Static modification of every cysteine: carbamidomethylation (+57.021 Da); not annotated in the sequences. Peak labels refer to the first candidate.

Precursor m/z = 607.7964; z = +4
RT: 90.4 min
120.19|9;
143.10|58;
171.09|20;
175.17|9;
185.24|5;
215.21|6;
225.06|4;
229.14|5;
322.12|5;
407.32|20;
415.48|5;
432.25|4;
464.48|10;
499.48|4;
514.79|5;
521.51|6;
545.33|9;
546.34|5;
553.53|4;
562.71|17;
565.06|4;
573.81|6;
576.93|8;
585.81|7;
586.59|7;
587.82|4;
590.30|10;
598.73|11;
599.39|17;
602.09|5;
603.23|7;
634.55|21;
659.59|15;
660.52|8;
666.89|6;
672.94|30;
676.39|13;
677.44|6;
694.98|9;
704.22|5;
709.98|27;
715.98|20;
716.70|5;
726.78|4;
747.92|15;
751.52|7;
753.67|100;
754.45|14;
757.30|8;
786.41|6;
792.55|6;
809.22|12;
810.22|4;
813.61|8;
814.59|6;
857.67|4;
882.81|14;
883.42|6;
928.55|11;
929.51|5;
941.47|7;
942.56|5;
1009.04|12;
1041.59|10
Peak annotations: 175.17 [y1]; 432.25 [y3]; 545.33 [y4]; 676.39 [y5]; 928.55 [y7]; 1041.59 [y8]; 585.81 [y9 2+]; 659.59 [y10 2+]; 694.98 [y11 2+]; 809.22 [y13 2+]; 882.81 [y14 2+]; 634.55 [y15 3+]; 672.94 [y16 3+]; 715.98 [y17 3+]; 753.67 [y18 3+]; 171.09 [b2]; 464.48 [b8 2+]; 143.10 [a2]; 120.19 [imm(F)]; 677.44 [y5 isotope]; 929.51 [y7 isotope]
Likeliest peptide: AVIEDHFDIAFELDHMLQER (firm)
Chemical formula: C108H162N28O34S
Theoretical neutral mass: 2427.1529 Da
Cleavages seen: 16 of 19
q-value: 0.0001
Protein match: UTP--glucose-1-phosphate uridylyltransferase (galU, A0A2N9AP30)
Location: 67-86

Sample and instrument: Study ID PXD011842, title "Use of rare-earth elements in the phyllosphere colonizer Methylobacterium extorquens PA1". Sample from Methylorubrum extorquens PA1. Sample conditions: strain: PA1; material: bacterial cells; setting: in planta (Arabidopsis thaliana phyllosphere). Cleaved with trypsin. Measured on Orbitrap Fusion (HCD). Expect fragment mass errors of up to 0.5 m/z.